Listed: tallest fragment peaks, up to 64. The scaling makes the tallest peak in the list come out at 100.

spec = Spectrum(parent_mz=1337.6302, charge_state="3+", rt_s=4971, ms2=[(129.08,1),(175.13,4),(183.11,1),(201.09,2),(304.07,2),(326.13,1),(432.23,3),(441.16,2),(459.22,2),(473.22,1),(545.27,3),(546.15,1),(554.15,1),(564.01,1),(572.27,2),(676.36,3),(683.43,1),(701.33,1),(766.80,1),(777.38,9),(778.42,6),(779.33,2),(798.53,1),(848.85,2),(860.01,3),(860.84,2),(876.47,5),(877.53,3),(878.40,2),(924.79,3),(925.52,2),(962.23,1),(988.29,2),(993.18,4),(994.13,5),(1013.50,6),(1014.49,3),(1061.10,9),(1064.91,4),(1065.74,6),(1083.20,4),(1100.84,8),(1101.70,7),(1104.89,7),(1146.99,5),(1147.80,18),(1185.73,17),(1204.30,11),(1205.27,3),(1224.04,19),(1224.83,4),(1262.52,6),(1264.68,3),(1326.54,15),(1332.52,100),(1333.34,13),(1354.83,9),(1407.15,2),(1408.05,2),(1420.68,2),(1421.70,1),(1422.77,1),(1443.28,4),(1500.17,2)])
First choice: EVDDLEQWIAEREVVAGSHELGQDYEHVTMLQER
Conf.: 0.99
Molecular formula: C172H264N48O61S
Calculated mass: 4009.8752 Da
Backbone bonds with an ion: 14 of 33
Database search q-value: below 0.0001
Source protein: Spectrin beta chain, non-erythrocytic 1 (Sptbn1, Q62261)
Protein positions: 1706-1739
Protein's organism: Mus musculus
Observed mass: 4009.869 Da
Residues whose order the peaks leave open: E1-A10, E11-V15, G17-S18, H19-E20, L21-Q23, D24-E26
Fragment annotation: 175.13: y(1), 304.07: y(2), 432.23: y(3), 441.16: b(4)-H2O, 545.27: y(4), 546.15: y(4) isotope, 676.36: y(5), 777.38: y(6), 860.01: y(14)++, 876.47: y(7), 877.53: y(7) isotope, 993.18: y(16)++, 1013.50: y(8), 1014.49: y(8) isotope, 1064.91: y(18)++, 1100.84: y(19)++, 1146.99: b(20)++, 1407.15: y(24)++, 1420.68: y(11), 1421.70: y(11) isotope

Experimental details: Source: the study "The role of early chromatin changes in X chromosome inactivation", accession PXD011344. The sample analysed here came from Mus musculus. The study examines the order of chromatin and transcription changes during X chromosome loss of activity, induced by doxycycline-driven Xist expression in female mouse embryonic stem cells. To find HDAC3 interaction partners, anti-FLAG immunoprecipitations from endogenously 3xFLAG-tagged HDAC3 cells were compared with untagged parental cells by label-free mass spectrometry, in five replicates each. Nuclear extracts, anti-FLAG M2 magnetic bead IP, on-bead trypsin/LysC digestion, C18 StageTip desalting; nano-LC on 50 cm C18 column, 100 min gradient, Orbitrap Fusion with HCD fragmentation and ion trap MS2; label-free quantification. Recorded for this sample: strain: TX1072 female embryonic stem cell line or derived clone; material: embryonic stem cell nuclear extract; extract: anti-FLAG immunoprecipitation, on-bead digest. The protease here was trypsin. The mass spectrometer used was Orbitrap Fusion, with HCD as the fragmentation method. Low-resolution MS/MS; allow 0.5 m/z on fragment masses.